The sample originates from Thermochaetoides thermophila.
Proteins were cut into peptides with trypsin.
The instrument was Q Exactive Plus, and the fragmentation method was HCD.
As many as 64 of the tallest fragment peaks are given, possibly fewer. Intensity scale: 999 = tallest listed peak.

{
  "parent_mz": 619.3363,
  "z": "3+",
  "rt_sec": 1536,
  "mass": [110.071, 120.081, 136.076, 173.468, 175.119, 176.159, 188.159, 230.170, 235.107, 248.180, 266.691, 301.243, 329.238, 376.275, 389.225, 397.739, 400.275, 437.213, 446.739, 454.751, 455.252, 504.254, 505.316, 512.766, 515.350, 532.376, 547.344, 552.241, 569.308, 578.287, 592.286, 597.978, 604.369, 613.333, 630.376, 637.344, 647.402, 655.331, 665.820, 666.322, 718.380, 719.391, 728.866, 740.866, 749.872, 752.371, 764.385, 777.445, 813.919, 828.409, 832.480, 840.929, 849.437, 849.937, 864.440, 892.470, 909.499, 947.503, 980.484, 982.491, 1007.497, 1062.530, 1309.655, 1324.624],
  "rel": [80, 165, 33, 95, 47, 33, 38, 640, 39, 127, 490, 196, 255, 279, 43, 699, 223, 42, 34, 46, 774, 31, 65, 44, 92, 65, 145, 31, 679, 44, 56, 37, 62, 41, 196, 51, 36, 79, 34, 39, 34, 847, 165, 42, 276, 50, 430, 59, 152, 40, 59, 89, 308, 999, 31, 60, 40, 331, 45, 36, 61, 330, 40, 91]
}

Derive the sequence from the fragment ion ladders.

The precursor has m/z 619.3363 and charge 3+, which gives a neutral mass of 1854.987 Da.

The y series is read from the C-terminus and starts from water plus a proton (19.018):
y1 376.275: +357.257 = K(+229.16)
y2 532.376: +156.101 = R
y3 647.402: +115.026 = tentatively D
y5 909.499: +262.097 = a gap (could be D + F, or M + M, in either order)
y? 1309.655: +400.156 = a stretch that the mass alone does not identify
Delta (MH+ - last y): 546.34 = a stretch that the mass alone does not identify

b series | from N-terminus | start H+ (1.007):
b1 329.238: +328.231 = V with the terminal +229.16
b2 400.275: +71.037 = A
b3 547.344: +147.069 = F
b4 604.369: +57.025 = G
b5 719.391: +115.022 = D
b6 832.480: +113.089 = L/I
b7 947.503: +115.023 = D
b8 1062.530: +115.027 = D
b10 1324.624: +262.094 = a gap (could be D + F, or M + M, in either order)
Mass difference, last b ion to MH+ minus H2O: 513.36 = a gap (could be K(+229.16) + R, in either order)

b 1062.530 plus y 647.402 differs from the neutral mass plus two protons by 147.07 = F

What the steps support is [+229.1629]-VAFGDLDDF<115.026>RK[+229.1629]; they leave the rest open. Each L may be isoleucine.

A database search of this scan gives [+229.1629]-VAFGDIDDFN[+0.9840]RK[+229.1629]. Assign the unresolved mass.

115.026 Da is N[+0.9840], whose residues add up to 115.027.
Total: 1854.988 Da calculated, 1854.987 Da from the precursor.

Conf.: almost certain
Peaks accounted for:
mz,ion
376.275,y1
532.376,y2
266.691,y2 2+
647.402,y3
397.739,y4 2+
909.499,y5
455.252,y5 2+
512.766,y6 2+
569.308,y7 2+
1309.655,y9
655.331,y9 2+
728.866,y10 2+
764.385,y11 2+
329.238,b1
400.275,b2
547.344,b3
604.369,b4
719.391,b5
832.480,b6
947.503,b7
1062.530,b8
1324.624,b10
740.866,b11 2+
515.350,y2-NH3
630.376,y3-NH3
777.445,y4-NH3
389.225,y4-NH3 2+
892.470,y5-NH3
446.739,y5-NH3 2+
1007.497,y6-NH3
504.254,y6-NH3 2+
301.243,a1
613.333,precursor-H2O 3+
120.081,Imm-F
230.170,cleaved tag